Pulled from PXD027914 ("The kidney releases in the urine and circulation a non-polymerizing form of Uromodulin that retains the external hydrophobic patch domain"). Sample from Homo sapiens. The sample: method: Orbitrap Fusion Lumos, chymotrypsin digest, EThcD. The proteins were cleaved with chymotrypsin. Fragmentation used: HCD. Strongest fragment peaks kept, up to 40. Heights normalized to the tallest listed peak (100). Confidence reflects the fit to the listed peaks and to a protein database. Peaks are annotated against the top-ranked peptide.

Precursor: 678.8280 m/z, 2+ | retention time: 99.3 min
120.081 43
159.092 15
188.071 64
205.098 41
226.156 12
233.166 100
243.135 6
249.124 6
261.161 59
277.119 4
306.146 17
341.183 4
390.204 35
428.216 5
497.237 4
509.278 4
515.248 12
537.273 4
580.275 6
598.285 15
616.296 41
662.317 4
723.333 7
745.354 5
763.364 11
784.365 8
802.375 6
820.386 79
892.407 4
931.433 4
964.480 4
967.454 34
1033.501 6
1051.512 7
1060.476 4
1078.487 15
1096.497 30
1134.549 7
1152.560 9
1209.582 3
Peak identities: 205.098 = y1 +W, 306.146 = y2 +T, 723.333 = y6, 820.386 = y7 +P, 967.454 = y8 +F, 1096.497 = y9 +E, 1209.582 = y10 +L, 261.161 = b2 +FL, 390.204 = b3 +E, 537.273 = b4 +F, 964.480 = b8, 1051.512 = b9 +S, 1152.560 = b10 +T, 802.375 = y7-18, 1078.487 = y9-18, 1033.501 = b9-18, 1134.549 = b10-18, 233.166 = a2, 509.278 = a4, 226.156 = int PK, 243.135 = int LE, 249.124 = int EF-28, 277.119 = int EF, 341.183 = int PKD, 428.216 = int PKDS, 515.248 = int PKDSS, 616.296 = int PKDSST, 120.081 = immonium F, 159.092 = immonium W
Possible peptides:
1. FLEFPKDSSTW (0.99)
Elemental formula: C65H89N13O19
Precursor error: +1.2 ppm
Explained intensity: 83%
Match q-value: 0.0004
Organism: Homo sapiens
Neutral mass: 1355.641 Da
Residues the ladder does not order: K6-S8